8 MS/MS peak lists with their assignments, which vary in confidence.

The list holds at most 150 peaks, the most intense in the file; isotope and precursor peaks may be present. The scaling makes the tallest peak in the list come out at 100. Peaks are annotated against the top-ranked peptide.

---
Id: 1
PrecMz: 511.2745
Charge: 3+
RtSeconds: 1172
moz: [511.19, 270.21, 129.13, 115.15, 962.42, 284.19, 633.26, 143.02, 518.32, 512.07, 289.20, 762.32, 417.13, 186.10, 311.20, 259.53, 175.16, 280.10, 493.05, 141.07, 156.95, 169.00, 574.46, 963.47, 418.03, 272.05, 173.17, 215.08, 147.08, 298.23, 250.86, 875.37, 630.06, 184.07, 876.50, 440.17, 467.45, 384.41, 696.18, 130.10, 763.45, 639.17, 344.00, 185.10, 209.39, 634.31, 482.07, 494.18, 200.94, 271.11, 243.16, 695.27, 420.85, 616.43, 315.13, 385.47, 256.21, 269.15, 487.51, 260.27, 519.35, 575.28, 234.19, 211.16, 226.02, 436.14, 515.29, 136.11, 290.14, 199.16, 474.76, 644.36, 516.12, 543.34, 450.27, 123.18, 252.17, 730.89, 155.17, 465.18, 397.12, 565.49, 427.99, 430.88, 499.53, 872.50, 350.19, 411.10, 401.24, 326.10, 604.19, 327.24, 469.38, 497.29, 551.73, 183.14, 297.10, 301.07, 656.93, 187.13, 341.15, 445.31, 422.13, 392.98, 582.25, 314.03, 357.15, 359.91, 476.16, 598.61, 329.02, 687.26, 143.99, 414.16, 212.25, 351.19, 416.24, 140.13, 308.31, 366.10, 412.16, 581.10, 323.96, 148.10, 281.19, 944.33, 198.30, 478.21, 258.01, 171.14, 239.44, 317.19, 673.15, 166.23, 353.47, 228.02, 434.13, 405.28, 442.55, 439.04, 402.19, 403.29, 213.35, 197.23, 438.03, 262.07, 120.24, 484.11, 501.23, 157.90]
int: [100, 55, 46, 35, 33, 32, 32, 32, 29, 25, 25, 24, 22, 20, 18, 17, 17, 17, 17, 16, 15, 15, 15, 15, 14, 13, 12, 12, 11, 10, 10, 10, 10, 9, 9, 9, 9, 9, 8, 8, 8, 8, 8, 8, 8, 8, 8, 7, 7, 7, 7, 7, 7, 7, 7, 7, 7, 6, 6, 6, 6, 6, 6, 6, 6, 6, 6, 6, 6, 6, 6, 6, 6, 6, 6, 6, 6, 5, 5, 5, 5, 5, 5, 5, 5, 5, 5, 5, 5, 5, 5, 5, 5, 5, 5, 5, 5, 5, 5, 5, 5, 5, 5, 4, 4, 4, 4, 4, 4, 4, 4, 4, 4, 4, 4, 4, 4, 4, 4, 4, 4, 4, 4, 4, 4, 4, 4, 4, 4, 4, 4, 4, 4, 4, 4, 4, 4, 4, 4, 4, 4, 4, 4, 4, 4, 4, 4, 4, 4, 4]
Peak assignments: 175.16 is y1+ +R | 289.20 is y2+ +N | 417.13 is y3+ +K | 518.32 is y4+ +T | 633.26 is y5+ +D | 762.32 is y6+ +E | 875.37 is y7+ +L | 962.42 is y8+ +S | 574.46 is y9++ +K(+57.02) | 730.89 is y12++ +ALE | 143.02 is b2+ +AA | 256.21 is b3+ +L | 450.27 is b8++ | 272.05 is y2-NH3+ | 501.23 is y4-NH3+ | 115.15 is a2+ | 228.02 is a3+ | 519.35 is y4+ isotope | 634.31 is y5+ isotope | 763.45 is y6+ isotope | 963.47 is y8+ isotope
Best hit: AALEK(+57.02)SLEDTKNR
Estimated probability: 0.85
Other contenders: -

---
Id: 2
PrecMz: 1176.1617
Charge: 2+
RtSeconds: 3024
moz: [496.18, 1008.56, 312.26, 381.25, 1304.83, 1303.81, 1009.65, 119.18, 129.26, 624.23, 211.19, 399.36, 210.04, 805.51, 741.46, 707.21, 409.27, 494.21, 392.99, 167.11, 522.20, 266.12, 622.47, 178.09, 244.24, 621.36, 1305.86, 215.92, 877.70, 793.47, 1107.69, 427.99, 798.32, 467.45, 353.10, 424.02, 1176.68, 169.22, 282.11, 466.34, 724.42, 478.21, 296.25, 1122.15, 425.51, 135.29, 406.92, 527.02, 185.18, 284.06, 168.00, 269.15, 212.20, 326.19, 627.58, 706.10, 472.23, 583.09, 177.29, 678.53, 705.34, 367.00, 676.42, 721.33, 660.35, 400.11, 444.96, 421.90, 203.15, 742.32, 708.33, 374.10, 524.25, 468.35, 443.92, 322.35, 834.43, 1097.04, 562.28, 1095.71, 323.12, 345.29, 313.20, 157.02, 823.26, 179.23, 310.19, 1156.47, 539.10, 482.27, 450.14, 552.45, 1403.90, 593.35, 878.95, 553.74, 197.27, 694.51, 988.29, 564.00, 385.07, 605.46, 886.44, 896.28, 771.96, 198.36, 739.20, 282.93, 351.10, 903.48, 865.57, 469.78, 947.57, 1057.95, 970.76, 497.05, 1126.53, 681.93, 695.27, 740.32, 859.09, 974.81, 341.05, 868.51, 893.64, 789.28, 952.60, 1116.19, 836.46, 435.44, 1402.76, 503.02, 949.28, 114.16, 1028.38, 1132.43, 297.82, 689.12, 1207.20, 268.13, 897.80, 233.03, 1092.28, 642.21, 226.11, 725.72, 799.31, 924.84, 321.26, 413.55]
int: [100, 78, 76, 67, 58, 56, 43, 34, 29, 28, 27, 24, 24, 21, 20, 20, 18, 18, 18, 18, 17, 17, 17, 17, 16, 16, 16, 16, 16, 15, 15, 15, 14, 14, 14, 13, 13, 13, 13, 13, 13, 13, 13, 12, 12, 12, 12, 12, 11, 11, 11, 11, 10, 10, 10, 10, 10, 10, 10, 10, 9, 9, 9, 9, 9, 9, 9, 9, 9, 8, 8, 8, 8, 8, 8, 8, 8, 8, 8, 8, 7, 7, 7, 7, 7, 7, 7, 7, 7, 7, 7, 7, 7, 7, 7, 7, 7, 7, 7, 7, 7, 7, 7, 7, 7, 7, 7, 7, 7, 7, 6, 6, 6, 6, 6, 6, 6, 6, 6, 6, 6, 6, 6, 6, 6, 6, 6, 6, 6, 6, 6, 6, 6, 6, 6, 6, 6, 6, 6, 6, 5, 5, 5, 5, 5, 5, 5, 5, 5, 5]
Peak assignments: 322.35 is y2+ +FR | 741.46 is y7+ | 1008.56 is y10+ +PIG | 1107.69 is y11+ +V | 1303.81 is y13+ +PV | 244.24 is b2+ +(+57.02)-VS | 836.46 is b8+ | 724.42 is y7-NH3+ | 893.64 is y9-H2O+ | 226.11 is b2-H2O+ | 721.33 is b7-H2O+ | 742.32 is y7+ isotope | 1009.65 is y10+ isotope | 1304.83 is y13+ isotope
Best hit: (+57.02)-VSPSPVDPIVPVVPIGPPPAGFR
Estimated probability: 0.85
Other contenders: -

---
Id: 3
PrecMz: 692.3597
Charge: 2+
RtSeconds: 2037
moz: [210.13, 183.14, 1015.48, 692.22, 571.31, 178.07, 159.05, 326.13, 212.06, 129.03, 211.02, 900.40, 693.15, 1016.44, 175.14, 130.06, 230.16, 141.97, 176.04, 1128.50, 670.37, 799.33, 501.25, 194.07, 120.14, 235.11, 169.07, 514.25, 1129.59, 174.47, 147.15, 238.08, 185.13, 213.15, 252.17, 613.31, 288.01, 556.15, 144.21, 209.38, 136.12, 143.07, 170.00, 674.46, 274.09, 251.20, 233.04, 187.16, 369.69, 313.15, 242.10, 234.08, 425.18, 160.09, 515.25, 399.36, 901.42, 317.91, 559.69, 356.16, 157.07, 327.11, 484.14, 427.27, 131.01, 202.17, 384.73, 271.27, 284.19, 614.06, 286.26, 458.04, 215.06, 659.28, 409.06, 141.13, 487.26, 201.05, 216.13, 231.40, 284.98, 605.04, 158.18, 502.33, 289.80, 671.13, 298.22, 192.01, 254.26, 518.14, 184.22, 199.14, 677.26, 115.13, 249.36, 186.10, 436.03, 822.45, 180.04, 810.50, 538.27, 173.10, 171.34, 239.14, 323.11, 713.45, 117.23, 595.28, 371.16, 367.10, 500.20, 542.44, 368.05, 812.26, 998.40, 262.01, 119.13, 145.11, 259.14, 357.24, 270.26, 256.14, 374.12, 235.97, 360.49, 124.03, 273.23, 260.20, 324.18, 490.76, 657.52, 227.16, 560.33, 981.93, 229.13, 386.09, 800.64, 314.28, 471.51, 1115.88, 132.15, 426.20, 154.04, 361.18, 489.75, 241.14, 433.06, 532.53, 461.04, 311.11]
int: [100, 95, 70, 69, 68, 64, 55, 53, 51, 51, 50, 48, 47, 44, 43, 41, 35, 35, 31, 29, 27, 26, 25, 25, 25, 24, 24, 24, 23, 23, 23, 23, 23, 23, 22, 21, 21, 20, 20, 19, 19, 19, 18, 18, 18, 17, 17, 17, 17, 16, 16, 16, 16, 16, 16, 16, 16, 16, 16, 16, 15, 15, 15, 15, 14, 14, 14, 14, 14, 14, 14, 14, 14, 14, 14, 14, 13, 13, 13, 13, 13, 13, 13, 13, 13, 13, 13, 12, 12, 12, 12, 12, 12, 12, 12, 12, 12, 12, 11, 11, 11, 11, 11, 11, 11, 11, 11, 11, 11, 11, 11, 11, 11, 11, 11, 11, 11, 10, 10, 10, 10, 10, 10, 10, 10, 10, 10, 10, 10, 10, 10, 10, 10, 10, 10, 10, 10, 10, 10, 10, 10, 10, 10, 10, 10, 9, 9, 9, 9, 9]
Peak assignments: 175.14 is y1+ +R | 361.18 is y2+ +E(+57.02) | 571.31 is y4+ +PL | 670.37 is y5+ +V | 799.33 is y6+ +E | 900.40 is y7+ +T | 1015.48 is y8+ +D | 1128.50 is y9+ +L | 159.05 is b2+ +GT | 256.14 is b3+ +P | 484.14 is b5+ +LD | 157.07 is y1-H2O+ | 141.13 is b2-H2O+ | 238.08 is b3-H2O+ | 901.42 is y7+ isotope | 1016.44 is y8+ isotope | 1129.59 is y9+ isotope
Best hit: GTPLDTEVPLE(+57.02)R
Estimated probability: 0.50
Other contenders: GTPLDTE(+57.02)VPLER, probability 0.15

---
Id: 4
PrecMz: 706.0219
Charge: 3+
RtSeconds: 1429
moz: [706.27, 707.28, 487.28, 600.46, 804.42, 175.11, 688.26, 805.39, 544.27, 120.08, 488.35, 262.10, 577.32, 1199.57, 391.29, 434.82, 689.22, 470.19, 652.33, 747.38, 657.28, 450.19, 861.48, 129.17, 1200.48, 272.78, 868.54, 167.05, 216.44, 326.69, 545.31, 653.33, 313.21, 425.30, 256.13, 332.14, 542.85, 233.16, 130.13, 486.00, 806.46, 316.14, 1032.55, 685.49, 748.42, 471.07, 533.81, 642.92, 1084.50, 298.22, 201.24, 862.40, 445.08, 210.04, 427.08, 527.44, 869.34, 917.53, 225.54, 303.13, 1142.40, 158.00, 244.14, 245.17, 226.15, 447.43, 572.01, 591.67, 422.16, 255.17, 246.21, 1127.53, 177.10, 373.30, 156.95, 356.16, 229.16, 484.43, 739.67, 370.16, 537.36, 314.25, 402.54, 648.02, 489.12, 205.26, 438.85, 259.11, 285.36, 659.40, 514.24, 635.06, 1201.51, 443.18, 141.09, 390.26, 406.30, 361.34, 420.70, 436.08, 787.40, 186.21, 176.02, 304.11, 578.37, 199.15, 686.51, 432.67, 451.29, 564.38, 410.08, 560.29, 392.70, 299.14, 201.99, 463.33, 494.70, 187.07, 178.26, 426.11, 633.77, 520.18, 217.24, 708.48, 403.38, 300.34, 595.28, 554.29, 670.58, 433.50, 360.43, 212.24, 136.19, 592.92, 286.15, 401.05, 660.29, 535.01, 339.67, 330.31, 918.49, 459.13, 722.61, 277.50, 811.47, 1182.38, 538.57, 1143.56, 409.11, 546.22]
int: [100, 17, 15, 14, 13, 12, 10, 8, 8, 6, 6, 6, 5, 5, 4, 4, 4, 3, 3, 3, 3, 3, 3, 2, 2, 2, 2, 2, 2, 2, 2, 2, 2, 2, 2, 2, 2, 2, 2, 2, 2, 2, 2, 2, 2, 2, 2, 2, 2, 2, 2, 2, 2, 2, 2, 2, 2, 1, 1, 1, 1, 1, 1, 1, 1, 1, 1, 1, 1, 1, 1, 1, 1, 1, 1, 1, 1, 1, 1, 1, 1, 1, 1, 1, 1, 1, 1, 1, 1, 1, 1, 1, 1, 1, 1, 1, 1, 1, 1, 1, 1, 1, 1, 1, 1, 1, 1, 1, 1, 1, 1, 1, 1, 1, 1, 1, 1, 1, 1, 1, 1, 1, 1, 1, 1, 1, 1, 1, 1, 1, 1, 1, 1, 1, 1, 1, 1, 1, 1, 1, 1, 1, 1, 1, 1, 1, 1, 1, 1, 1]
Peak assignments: 175.11 is y1+ +R | 303.13 is y2+ +K | 390.26 is y3+ +S | 487.28 is y4+ +P | 244.14 is y4++ | 747.38 is y6+ +FI | 804.42 is y7+ +G | 917.53 is y8+ +I | 1032.55 is y9+ +D | 256.13 is b2+ +RV | 450.19 is b3+ +H(+57.02) | 225.54 is b3++ | 537.36 is b4+ +S | 652.33 is b5+ +D | 326.69 is b5++ | 434.82 is b7++ +SE | 1084.50 is b9+ +TD | 542.85 is b9++ | 1199.57 is b10+ +D | 657.28 is b11++ +I | 685.49 is b12++ +G | 544.27 is b14+++ +FI | 787.40 is y7-NH3+ | 533.81 is b9-H2O++ | 422.16 is a3+ | 600.46 is y5+ or b10++ | 120.08 is imm. F | 451.29 is b3+ isotope | 488.35 is y4+ isotope | 748.42 is y6+ isotope | 805.39 is y7+ isotope | 918.49 is y8+ isotope | 1200.48 is b10+ isotope
Best hit: RVH(+57.02)SDSETDDIGFIPSKR
Estimated probability: 0.40
Other contenders: (+57.02)-RVHSDSETDDIGFIPSKR, probability 0.35

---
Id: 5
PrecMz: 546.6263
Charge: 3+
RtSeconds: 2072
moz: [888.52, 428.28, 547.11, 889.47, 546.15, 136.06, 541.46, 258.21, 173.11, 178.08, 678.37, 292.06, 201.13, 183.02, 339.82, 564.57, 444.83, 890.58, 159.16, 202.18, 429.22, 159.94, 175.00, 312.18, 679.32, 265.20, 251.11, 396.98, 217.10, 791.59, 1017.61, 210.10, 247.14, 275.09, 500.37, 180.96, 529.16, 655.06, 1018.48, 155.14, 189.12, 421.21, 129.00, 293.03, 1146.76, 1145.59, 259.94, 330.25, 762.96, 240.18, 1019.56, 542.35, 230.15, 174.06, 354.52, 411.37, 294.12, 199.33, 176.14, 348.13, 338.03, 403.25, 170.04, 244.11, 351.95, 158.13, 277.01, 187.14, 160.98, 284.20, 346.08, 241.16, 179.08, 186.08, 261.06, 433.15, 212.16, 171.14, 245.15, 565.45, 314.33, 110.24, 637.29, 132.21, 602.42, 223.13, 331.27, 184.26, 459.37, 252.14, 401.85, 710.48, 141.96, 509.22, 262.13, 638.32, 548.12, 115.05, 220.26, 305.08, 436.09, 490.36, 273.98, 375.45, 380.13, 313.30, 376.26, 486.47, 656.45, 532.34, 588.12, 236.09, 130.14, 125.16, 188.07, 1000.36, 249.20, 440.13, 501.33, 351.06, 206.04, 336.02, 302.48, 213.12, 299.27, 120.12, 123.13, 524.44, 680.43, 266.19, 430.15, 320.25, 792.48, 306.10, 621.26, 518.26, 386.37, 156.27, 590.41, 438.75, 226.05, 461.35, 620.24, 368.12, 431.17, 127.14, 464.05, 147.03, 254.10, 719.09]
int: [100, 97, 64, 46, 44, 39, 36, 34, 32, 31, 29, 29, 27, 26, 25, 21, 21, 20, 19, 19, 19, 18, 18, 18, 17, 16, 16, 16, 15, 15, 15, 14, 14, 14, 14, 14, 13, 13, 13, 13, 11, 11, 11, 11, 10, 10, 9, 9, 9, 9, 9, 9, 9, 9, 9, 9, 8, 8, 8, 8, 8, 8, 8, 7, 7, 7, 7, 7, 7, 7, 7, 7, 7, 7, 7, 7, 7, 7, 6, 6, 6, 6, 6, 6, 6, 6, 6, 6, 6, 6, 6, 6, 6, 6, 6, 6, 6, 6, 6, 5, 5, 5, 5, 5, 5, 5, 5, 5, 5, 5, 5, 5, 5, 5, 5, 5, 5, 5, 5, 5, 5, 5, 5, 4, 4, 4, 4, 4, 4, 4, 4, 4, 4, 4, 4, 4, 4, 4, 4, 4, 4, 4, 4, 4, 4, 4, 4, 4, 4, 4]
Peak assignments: 175.00 is y1+ +R | 428.28 is y4+ +PGV | 541.46 is y5+ +L | 678.37 is y6+ +H | 791.59 is y7+ +I | 888.52 is y8+ +P | 444.83 is y8++ | 1017.61 is y9+ +E | 1145.59 is y10+ +Q | 655.06 is y11++ +Y | 762.96 is y13++ +SQ(+0.98) | 201.13 is b2+ +LS | 330.25 is b3+ +Q(+0.98) | 621.26 is b5+ +YQ | 183.02 is b2-H2O+ | 312.18 is b3-H2O+ | 173.11 is a2+ | 339.82 is y6++ or y9+++ | 136.06 is imm. Y | 429.22 is y4+ isotope | 542.35 is y5+ isotope | 679.32 is y6+ isotope | 792.48 is y7+ isotope | 889.47 is y8+ isotope
Best hit: LSQ(+0.98)YQEPIHLPGVR
Estimated probability: 0.95
Other contenders: -

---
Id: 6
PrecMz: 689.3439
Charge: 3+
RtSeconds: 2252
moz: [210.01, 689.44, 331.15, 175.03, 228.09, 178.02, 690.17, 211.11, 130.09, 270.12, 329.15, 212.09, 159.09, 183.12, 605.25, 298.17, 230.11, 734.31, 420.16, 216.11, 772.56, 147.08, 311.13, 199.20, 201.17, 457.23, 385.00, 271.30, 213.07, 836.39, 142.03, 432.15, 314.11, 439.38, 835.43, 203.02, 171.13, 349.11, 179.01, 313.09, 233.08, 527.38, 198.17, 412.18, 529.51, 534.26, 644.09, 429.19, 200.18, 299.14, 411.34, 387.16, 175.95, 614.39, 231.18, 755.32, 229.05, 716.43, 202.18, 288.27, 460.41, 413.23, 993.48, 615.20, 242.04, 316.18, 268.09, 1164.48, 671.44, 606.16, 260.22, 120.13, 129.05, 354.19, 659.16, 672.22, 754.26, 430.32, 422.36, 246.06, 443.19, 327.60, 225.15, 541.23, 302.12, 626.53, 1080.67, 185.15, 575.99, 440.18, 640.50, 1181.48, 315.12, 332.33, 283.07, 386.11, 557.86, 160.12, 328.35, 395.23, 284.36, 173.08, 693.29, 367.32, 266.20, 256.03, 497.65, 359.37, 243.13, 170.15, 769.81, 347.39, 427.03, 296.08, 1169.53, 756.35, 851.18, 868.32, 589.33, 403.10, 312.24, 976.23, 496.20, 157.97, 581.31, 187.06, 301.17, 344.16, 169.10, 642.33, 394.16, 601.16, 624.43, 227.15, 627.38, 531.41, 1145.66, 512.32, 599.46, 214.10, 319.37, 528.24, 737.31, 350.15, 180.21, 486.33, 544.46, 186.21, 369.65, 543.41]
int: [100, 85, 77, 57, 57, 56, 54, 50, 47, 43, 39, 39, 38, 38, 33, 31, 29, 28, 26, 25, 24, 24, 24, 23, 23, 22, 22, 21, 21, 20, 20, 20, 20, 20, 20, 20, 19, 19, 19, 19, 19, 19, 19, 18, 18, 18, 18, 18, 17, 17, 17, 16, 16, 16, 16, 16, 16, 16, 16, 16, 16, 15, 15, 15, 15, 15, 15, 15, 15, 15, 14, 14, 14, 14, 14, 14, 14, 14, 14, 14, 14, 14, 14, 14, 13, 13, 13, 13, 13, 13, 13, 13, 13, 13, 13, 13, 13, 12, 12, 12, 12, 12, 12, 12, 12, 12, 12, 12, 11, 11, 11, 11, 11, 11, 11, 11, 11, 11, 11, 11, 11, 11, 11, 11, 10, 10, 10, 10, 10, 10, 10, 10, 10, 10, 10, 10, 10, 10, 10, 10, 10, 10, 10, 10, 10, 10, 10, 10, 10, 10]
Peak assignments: 175.03 is y1+ +R | 331.15 is y2+ +R | 201.17 is b2+ +LS | 316.18 is b3+ +D | 716.43 is b8+ | 183.12 is b2-H2O+ | 298.17 is b3-H2O+ | 173.08 is a2+ | 541.23 is y4+ or b6-NH3+
Best hit: LSDGGKASPEEPGDSPPLRR selected as M+1
Estimated probability: 0.50
Other contenders: SNNILLLQPIEGDDMEHK, probability 0.15

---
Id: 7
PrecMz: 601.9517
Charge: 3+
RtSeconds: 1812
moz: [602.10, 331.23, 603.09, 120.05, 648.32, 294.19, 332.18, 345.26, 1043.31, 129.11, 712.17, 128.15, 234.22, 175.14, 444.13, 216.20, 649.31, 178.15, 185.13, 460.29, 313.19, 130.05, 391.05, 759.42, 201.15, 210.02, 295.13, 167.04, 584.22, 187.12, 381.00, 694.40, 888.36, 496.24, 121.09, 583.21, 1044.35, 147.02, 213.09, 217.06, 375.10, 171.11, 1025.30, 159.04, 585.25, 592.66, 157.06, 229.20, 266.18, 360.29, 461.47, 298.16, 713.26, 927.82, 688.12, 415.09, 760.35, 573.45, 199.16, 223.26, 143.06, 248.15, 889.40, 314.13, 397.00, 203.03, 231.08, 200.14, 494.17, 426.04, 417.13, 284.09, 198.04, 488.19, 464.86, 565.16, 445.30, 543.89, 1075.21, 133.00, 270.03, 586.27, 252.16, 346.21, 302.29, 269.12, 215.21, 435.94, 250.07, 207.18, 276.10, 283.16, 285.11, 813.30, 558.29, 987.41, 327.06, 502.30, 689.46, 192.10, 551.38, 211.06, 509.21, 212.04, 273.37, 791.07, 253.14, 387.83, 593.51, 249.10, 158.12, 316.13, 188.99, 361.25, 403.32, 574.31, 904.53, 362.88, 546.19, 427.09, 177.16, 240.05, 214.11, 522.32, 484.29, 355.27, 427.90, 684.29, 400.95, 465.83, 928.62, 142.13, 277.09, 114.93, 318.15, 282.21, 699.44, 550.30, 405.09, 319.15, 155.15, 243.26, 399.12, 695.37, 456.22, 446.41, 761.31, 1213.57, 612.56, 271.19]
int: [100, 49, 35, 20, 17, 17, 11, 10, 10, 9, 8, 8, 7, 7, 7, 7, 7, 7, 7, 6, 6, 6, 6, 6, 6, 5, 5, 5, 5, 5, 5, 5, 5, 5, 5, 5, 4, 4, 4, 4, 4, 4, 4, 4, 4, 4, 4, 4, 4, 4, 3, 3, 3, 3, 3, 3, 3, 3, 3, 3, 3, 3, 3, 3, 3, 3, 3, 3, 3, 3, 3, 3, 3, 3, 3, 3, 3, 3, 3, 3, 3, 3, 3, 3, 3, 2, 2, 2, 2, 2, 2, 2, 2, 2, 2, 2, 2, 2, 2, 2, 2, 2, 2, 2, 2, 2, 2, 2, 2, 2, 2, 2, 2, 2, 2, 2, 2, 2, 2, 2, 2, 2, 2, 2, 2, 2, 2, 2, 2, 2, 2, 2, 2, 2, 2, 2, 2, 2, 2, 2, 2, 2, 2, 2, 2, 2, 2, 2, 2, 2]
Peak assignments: 147.02 is y1+ +K | 234.22 is y2+ +S | 331.23 is y3+ +P | 444.13 is y4+ +I | 648.32 is y6+ +GF | 157.06 is b1+ +(+57.02)-V | 294.19 is b2+ +H | 381.00 is b3+ +S | 583.21 is b5+ +DS | 712.17 is b6+ +E | 813.30 is b7+ +T | 1043.31 is b9+ +DD | 1213.57 is b11+ +IG | 313.19 is y3-H2O+ | 1025.30 is b9-H2O+ | 129.11 is a1+ or y1-H2O+ | 120.05 is imm. F | 445.30 is y4+ isotope | 649.31 is y6+ isotope | 713.26 is b6+ isotope | 1044.35 is b9+ isotope
Best hit: (+57.02)-VHSDSETDDIGFIPSK
Estimated probability: 0.55
Other contenders: VH(+57.02)SDSETDDIGFIPSK, probability 0.20

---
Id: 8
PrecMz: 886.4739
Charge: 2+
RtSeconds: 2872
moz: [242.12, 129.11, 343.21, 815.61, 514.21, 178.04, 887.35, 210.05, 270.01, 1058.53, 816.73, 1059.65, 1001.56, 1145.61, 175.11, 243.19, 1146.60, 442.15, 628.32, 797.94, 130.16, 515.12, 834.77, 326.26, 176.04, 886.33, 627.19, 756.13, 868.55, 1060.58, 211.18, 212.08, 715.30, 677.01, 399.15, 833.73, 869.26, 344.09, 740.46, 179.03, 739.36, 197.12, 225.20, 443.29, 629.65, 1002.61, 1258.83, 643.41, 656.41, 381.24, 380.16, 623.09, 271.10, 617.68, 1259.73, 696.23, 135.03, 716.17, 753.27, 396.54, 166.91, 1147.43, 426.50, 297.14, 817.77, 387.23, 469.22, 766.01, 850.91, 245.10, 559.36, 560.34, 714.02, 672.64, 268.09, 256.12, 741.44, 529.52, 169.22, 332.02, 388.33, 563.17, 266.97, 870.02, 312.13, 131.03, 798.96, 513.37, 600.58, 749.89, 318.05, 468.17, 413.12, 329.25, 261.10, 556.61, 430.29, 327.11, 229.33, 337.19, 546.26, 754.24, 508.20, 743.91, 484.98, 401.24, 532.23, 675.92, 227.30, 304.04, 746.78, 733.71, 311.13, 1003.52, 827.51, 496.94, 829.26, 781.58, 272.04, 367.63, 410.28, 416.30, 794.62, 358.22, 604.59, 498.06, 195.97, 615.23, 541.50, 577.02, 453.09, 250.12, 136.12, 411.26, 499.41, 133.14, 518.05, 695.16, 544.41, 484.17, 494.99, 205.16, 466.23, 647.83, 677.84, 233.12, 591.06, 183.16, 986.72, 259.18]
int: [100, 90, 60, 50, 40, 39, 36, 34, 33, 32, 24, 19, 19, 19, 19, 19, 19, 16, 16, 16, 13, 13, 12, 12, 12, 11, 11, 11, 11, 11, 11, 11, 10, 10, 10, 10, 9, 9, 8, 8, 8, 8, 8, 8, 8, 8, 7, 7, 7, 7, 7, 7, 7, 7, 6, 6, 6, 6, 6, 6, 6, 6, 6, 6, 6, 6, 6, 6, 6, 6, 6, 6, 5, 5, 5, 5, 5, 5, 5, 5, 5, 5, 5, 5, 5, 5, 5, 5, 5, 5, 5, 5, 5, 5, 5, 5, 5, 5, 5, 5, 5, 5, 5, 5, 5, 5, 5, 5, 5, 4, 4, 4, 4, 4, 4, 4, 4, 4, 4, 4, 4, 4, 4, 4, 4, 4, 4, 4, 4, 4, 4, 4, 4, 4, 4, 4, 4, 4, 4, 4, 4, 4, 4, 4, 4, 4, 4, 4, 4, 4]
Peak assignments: 175.11 is y1+ +R | 343.21 is y3+ +PA | 442.15 is y4+ +V | 628.32 is y5+ +W | 741.44 is y6+ +I | 1001.56 is y8+ +PY | 1058.53 is y9+ +G | 1145.61 is y10+ +S | 270.01 is b2+ +(+57.02)-VI | 399.15 is b3+ +E | 514.21 is b4+ +D | 627.19 is b5+ +L | 868.55 is b8+ +SGP | 381.24 is b3-H2O+ | 696.23 is b6-H2O+ | 129.11 is a1+ | 242.12 is a2+ | 515.12 is b4+ isotope | 1002.61 is y8+ isotope | 1059.65 is y9+ isotope
Best hit: (+57.02)-VIEDLSGPYIWVPAR
Estimated probability: 0.65
Other contenders: -

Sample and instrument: The origin of the sample is Rattus norvegicus. Conditions of this sample: strain: Sprague-Dawley; material: brain lysate pull-down; extract: streptavidin pull-down, in-gel tryptic digest. The protein sample was treated with trypsin for digestion. Instrument: Orbitrap Fusion Lumos (fragmentation by HCD). MS2 resolution: low (0.5 m/z tolerance).